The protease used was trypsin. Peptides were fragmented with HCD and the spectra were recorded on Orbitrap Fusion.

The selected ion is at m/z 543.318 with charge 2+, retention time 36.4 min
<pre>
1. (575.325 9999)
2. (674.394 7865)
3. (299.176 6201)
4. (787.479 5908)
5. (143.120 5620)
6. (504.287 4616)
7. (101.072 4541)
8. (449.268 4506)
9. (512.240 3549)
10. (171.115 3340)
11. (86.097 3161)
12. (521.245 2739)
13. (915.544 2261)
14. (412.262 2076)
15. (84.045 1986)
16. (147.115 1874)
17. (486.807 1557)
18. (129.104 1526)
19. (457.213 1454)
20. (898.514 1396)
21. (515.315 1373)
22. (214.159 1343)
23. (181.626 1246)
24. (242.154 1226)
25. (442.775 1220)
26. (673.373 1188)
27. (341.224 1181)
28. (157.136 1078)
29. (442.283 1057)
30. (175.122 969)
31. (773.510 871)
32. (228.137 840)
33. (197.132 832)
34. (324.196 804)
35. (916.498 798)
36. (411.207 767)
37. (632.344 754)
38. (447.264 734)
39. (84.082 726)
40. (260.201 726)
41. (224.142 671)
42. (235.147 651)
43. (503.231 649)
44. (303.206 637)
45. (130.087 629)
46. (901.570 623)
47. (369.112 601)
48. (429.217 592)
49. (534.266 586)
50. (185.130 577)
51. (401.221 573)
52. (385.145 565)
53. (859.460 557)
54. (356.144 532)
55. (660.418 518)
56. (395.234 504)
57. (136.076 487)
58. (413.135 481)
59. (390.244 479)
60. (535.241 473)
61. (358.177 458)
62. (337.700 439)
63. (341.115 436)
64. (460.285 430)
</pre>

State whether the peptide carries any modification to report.
No, nothing to report.

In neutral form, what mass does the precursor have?
1084.621 Da, i.e. (m/z − 1.00728) × 2.

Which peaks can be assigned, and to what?
y1 +K at 147.115 | y3 +GV at 303.206 | y4 +S at 390.244 | y5 +G at 447.264 | y6 +G at 504.287 | y7 +A at 575.325 | y8 +V at 674.394 | y8^2+ at 337.700 | y9 +L at 787.479 | y10 +Q at 915.544 | b2 +AV at 171.115 | b3 +Q at 299.176 | b4 +L at 412.262 | y1-H2O at 129.104 | y1-NH3 at 130.087 | y10-NH3 at 898.514 | y10-H2O^2+ at 449.268 | b4-NH3 at 395.234 | a2 at 143.120 | int QL-CO at 214.159 | int VQ at 228.137 | int QL at 242.154 | int VQL at 341.224 | immonium Q-NH3 at 84.045 | immonium K-NH3 at 84.082 | immonium L/I at 86.097 | immonium Q at 101.072

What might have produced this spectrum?
AVQLVAGGSGVK (0.99)

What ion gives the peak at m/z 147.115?
The annotation at m/z 147.115 is y1, which stands for the last residue (K), charge 1+.